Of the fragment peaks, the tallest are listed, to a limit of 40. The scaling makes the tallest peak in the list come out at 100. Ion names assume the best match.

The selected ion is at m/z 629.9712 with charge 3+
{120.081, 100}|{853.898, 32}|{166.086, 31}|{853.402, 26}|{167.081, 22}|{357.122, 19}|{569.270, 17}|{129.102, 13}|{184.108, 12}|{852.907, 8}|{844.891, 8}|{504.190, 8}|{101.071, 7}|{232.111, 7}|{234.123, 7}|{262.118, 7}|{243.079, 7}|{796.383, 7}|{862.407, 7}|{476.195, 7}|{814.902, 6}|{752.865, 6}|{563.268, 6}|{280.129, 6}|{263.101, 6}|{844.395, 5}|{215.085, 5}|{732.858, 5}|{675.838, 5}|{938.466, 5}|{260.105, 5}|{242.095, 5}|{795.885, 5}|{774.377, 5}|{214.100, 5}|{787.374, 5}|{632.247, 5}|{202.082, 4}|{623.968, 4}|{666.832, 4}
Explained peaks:
166.086  y1
280.129  y2
938.466  y8
814.902  y14(2+)
260.105  b2
262.118  y2-H2O
263.101  y2-NH3
675.838  y12-NH3(2+)
242.095  b2-H2O
243.079  b2-NH3
357.122  b3-NH3
504.190  b4-NH3
632.247  b5-H2O
752.865  b13-NH3(2+)
795.885  b14-H2O(2+)
796.383  b14-NH3(2+)
852.907  b15-H2O(2+)
853.402  b15-NH3(2+)
101.071  a1
232.111  a2
623.968  precursor-H2O(3+)
202.082  internal SN
120.081  immonium F
853.898  b15-NH3(2+)+i
Best match: QMNFETAKSRVTQSNF
Probability correct: 90%
Could also be: -
Theoretical neutral mass: 1886.8945 Da | Mass error: -1.4 ppm | Intensity explained: 71% | Backbone bonds with an ion: 4 of 15 | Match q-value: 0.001 | Protein: Non-selective voltage-gated ion channel VDAC1 (VDAC1, P21796) | Location: 154-169 | Protein's organism: Homo sapiens | Precursor neutral mass: 1886.892 Da

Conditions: The sample was sourced from Homo sapiens. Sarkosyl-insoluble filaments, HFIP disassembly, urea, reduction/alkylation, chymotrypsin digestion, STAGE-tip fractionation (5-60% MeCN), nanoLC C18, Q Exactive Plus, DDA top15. The sample: material: prefrontal cortex, sarkosyl-insoluble filament extract; clinical group: FTLD-TDP type C; extract: sarkosyl-insoluble, chymotrypsin digest; fraction: 4. The peptides come from proteins digested with chymotrypsin. Mass spectrometer Q Exactive Plus, fragmentation HCD.